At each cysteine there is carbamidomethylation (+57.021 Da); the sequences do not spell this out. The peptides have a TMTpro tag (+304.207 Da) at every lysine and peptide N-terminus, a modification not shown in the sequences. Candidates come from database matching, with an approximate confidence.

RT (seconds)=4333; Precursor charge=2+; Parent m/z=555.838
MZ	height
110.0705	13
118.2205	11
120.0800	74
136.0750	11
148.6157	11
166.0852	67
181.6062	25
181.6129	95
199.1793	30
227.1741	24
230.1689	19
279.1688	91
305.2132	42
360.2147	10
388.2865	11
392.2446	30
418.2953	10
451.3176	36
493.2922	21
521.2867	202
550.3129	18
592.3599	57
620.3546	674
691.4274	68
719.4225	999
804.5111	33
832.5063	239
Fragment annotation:
m/z 166.0852: y1 +F
m/z 279.1688: y2 +L
m/z 392.2446: b1 +S
m/z 521.2867: b2 +E
m/z 620.3546: b3 +V
m/z 719.4225: b4 +V
m/z 832.5063: b5 +I
m/z 493.2922: a2
m/z 592.3599: a3
m/z 691.4274: a4
m/z 804.5111: a5
m/z 199.1793: internal IL-CO
m/z 227.1741: internal IL
m/z 120.0800: F immonium
m/z 305.2132: whole tag
Best candidate: SEVVILF, about even / SEVVLLF, about even
I/L variants: identical fragment masses.
Precursor neutral mass: 1109.661 Da

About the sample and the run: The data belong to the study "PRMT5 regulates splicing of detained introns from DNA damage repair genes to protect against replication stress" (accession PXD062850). Sampled organism(s): Homo sapiens. Experimental condition: material: Merkel cell carcinoma cells. The digest was prepared with trypsin. Instrument and fragmentation method: Orbitrap Eclipse, HCD.